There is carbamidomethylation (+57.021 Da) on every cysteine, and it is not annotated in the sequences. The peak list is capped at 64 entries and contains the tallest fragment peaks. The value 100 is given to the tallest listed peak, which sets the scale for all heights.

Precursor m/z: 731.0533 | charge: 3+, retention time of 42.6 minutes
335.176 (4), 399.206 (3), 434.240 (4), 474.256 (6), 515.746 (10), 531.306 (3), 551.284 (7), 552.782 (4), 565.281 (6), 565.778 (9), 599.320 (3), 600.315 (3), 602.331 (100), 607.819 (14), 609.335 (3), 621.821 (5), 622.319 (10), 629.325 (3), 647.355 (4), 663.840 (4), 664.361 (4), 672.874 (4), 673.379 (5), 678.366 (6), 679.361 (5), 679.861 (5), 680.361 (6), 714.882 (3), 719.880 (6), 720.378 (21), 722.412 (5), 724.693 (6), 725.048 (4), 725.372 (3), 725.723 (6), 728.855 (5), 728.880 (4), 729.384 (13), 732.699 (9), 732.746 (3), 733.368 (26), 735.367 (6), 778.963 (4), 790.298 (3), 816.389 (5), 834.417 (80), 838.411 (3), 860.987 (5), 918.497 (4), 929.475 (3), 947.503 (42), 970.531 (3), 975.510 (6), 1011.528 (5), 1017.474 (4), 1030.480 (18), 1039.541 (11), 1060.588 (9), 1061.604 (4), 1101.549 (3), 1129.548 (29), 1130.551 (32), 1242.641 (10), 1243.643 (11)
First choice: LGADDYIVKPFEVDELVLR 0.90
Elemental formula: C101H159N23O31; Precursor error: -8.7 ppm
Peak identities: 600.315 y10-NH3++; 664.361 y11-NH3++; 672.874 y11++; 673.379 y11++ 13C; 722.412 y12++; 725.048 prec-H2O+++; 975.510 b9+; 1039.541 y18++
Probably co-isolated: IKDGWTDVDVIITMPAVMGK, charge 3, m/z 730.38; its peaks: 335.176 y3+; 434.240 y4+; 602.331 y6+; 733.368 y7+; 816.389 b7+; 834.417 y8+; 947.503 y9+; 1030.480 b9+; 1060.588 y10+; 1129.548 b10+

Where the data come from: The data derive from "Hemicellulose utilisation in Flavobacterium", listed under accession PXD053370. Taxon: Flavobacterium sp. F52. Recorded for this sample: strain: DSM2064 (UW101); material: whole cells; medium: minimal A medium with xyloglucan. Enzyme used for proteolysis: trypsin. Data acquired on Orbitrap Fusion.